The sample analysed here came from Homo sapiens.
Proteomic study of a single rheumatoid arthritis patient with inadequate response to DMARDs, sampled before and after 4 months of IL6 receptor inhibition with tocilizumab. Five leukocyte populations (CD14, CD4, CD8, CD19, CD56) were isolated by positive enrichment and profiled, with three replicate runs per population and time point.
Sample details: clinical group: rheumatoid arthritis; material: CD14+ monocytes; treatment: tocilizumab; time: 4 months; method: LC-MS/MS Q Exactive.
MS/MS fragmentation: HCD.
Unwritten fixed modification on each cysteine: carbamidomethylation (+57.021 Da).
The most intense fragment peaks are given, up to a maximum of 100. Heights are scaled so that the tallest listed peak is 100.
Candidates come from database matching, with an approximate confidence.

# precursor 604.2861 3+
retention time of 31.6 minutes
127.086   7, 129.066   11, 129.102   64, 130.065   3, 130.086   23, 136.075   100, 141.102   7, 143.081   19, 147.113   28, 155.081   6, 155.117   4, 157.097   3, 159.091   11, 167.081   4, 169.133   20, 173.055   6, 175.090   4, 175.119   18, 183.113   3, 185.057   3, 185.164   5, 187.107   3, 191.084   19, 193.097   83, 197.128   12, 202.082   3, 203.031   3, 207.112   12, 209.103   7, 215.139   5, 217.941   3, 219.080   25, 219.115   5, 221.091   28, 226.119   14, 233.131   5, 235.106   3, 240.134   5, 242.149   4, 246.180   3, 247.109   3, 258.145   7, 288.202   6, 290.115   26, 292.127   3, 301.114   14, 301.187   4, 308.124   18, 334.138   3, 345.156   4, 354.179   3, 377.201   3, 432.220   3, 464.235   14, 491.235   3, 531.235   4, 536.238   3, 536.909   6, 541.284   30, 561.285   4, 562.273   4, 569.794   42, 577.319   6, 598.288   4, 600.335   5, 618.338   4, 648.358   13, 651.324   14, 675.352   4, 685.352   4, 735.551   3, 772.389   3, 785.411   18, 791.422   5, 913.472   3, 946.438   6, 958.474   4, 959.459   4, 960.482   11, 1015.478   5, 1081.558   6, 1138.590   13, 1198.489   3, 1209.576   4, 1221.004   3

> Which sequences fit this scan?
GYSMAYGPAQHAISTEK
Estimated probability: 99%

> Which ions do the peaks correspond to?
147.113 -> y1, 377.201 -> y3, 464.235 -> y4, 577.319 -> y5, 648.358 -> y6, 785.411 -> y7, 913.472 -> y8, 1081.558 -> y10, 541.284 -> y10++, 1138.590 -> y11, 569.794 -> y11++, 651.324 -> y12++, 221.091 -> b2, 308.124 -> b3, 129.102 -> y1-H2O, 130.086 -> y1-NH3, 258.145 -> y2-H2O, 561.285 -> y11-NH3++, 290.115 -> b3-H2O, 193.097 -> a2, 598.288 -> prec-H2O+++, 127.086 -> internal GP-CO, 155.081 -> internal GP, 191.084 -> internal SM-CO, 207.112 -> internal AY-CO, 209.103 -> internal HA, 219.080 -> internal SM, 226.119 -> internal GPA, 235.106 -> internal AY, 292.127 -> internal AYG, 354.179 -> internal GPAQ, 618.338 -> internal PAQHAI, 136.075 -> Y immonium

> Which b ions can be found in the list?
b2 and b3.